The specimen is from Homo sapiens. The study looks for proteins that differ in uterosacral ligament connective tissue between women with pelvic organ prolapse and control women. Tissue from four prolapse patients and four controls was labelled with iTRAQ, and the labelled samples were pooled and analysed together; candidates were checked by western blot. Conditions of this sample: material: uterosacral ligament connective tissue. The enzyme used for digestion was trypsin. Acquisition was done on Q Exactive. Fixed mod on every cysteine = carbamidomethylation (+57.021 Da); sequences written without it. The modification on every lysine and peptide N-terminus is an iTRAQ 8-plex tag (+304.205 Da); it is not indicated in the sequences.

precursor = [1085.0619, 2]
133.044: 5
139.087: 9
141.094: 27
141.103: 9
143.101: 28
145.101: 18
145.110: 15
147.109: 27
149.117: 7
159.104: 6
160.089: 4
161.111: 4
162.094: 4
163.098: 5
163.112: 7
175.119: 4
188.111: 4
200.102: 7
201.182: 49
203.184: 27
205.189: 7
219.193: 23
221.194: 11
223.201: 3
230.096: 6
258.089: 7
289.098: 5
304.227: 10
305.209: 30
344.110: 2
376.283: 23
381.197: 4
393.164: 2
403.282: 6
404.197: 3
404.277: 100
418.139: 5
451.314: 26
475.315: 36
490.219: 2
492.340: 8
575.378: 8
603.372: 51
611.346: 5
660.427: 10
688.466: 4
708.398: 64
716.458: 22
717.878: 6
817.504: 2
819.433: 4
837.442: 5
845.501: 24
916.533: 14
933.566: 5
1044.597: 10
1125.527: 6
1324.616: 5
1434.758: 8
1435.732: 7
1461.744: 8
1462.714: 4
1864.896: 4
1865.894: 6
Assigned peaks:
mz,ion
404.277,b1
708.398,y3
603.372,b3
475.315,b2
305.209,cleaved tag
451.314,y1
845.501,b5
376.283,a1
716.458,b4
916.533,b6
1044.597,b7
575.378,a3
1461.744,b10
258.089,internal PC
200.102,internal AQ
1125.527,y6
230.096,internal PC-CO
611.346,y2
133.044,C(cam) immonium
1324.616,y8
837.442,y4
418.139,internal CQE
688.466,a4
819.433,y4-H2O
817.504,a5
Candidate peptides: {"VAQLEAQCQEPCK": 0.99}
Molecular formula: C77[13C]14H153N25[15N]2O29S2
Precursor mass error: -4.0 ppm
Share of listed intensity explained: 55%
Bonds covered: 11 of 12
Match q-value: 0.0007
Protein: Fibrinogen gamma chain (FGG, P02679)
Residues: 154-166
Protein's organism: Homo sapiens
Residues whose order the peaks leave open: C8-Q9